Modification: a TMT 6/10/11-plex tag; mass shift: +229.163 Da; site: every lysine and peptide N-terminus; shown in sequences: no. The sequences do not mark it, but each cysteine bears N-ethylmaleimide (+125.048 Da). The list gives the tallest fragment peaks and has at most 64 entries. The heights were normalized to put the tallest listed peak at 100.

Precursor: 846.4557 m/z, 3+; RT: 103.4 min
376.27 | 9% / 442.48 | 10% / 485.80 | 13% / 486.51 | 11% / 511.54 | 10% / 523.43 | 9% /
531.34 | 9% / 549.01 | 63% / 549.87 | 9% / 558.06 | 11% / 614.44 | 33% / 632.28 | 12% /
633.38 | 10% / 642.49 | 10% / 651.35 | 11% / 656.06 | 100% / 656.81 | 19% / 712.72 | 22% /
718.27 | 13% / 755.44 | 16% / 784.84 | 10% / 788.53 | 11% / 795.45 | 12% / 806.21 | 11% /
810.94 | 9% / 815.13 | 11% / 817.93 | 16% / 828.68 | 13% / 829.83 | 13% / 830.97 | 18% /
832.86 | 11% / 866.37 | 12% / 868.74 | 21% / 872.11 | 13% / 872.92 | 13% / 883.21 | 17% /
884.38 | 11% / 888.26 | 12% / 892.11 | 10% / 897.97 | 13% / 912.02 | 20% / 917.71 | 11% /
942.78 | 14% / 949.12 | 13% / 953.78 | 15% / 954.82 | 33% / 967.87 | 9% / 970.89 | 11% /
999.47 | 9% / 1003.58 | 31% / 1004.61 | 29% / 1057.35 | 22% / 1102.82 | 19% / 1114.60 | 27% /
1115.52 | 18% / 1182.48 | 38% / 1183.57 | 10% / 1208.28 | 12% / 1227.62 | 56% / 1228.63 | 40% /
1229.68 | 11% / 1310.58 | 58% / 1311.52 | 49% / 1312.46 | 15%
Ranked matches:
  AIEVLQSSGLPVDGFYTQEVR	high
Molecular formula: C111[13C]4H182N27[15N]O36; Precursor mass error: +3.0 ppm; Matched intensity: 45%; Bonds covered: 10 of 20; Protein's organism: Mus musculus; Precursor neutral mass: 2536.345 Da; Residues whose order the peaks leave open: A1-V4, Q6-S7, S8-G9, P11-D13, G14-F15, Q18-V20
Fragment matches: 531.34 = y4 | 632.28 = y5 | 795.45 = y6 | 999.47 = y8 | 1310.58 = y11 | 656.06 = y11^2 | 784.84 = y14^2 | 892.11 = y16^2 | 642.49 = b4 | 755.44 = b5 | 1114.60 = b9 | 1227.62 = b10 | 614.44 = b10^2 | 872.11 = b15^2 | 953.78 = b16^2 | 1182.48 = b20^2 | 712.72 = b12^2 or y12^2 | 1115.52 = b9 13C | 1228.63 = b10 13C | 1311.52 = y11 13C

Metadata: Material from Mus musculus was analysed. The proteins were cleaved with trypsin. Spectra were acquired by CID fragmentation; the instrument was LTQ Orbitrap Velos. Fragment masses are of low resolution, good to about 0.5 m/z.